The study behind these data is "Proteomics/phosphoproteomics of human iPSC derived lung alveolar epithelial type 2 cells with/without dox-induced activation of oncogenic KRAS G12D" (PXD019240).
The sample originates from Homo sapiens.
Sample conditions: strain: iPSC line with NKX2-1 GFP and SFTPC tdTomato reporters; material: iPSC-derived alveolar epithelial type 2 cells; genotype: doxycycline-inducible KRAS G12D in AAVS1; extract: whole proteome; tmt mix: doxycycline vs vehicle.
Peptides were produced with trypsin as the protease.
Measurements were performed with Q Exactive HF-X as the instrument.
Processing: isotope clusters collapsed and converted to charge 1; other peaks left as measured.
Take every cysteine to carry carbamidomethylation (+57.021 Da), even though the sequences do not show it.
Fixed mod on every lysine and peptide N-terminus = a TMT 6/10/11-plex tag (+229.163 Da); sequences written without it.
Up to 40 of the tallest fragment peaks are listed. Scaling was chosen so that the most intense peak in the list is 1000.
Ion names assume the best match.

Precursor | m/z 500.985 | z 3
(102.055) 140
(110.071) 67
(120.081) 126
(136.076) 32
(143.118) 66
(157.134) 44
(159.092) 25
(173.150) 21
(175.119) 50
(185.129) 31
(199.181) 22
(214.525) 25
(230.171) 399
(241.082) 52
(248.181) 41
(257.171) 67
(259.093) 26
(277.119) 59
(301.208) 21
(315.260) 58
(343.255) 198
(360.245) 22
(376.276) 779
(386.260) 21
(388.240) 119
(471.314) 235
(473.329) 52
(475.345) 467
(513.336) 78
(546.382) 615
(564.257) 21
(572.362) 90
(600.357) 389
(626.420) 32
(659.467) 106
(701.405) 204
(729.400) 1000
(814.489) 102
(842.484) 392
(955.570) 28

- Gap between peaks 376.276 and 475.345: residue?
  gap=99.069; residue=valine (V); residue mass=99.068

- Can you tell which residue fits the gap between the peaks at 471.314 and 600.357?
  Between the peaks lies a gap of 129.043, matching glutamate (E), for which the residue mass is 129.043.

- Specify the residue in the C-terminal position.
  Lysine, symbol K.

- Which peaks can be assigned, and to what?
  102.055: imm(E); 157.134: internal IA-CO; 185.129: internal IA; 230.171: cleaved tag; 241.082: internal EE-H2O; 259.093: internal EE; 315.260: a1; 343.255: b1; 376.276: y1; 471.314: b2; 475.345: y2; 546.382: y3; 572.362: a3; 600.357: b3; 659.467: y4; 701.405: a4; 729.400: b4; 814.489: a5; 842.484: b5; 955.570: b6

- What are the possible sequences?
  LQEELIAVK
Confidence: 0.99

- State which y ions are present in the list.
  y1, y2, y3 and y4.

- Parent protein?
  Ecotropic viral integration site 5 protein homolog (EVI5, O60447), residues 507 to 515.

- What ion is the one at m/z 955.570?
  Identity of m/z 955.570: b6 - the first 6 residues (LQEELI), charge 1+.